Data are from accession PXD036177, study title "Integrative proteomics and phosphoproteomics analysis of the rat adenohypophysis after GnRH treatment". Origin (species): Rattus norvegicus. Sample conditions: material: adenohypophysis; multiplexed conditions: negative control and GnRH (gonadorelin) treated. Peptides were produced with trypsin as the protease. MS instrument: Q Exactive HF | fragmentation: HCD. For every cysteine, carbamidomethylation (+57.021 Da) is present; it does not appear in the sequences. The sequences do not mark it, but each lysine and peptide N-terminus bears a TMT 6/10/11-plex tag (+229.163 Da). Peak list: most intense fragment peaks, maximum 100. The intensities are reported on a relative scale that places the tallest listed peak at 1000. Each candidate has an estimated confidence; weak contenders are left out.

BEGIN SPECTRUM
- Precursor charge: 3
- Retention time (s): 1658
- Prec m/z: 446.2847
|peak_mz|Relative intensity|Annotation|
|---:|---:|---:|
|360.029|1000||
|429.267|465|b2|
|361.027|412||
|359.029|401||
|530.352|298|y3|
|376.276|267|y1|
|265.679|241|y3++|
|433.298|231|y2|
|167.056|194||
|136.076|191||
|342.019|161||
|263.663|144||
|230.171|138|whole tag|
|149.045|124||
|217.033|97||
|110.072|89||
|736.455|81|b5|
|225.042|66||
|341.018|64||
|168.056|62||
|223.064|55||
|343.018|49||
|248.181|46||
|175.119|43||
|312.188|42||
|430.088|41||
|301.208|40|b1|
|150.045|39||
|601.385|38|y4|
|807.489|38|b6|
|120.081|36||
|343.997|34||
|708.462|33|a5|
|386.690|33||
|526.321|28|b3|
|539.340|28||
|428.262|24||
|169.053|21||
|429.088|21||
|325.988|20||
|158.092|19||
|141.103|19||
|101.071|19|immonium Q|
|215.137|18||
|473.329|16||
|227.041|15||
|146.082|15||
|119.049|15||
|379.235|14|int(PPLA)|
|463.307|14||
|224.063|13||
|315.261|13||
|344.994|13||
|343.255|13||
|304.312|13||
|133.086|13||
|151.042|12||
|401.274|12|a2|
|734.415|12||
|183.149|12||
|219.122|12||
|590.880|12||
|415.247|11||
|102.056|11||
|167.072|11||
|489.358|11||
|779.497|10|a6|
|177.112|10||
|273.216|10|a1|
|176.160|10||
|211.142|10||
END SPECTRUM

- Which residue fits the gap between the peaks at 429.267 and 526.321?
  Spacing 97.054 -> proline (P), residue mass 97.053.

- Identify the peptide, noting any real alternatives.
  AQPPLAPGK (prob. 99%)

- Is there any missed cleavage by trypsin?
  No.

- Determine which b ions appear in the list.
  b1, b2, b3, b5 and b6.

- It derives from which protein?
  AT-rich interaction domain 1B (Arid1b, A0ABK0M6J6), residues 716 to 724; it is shared, with other genes numbering 1.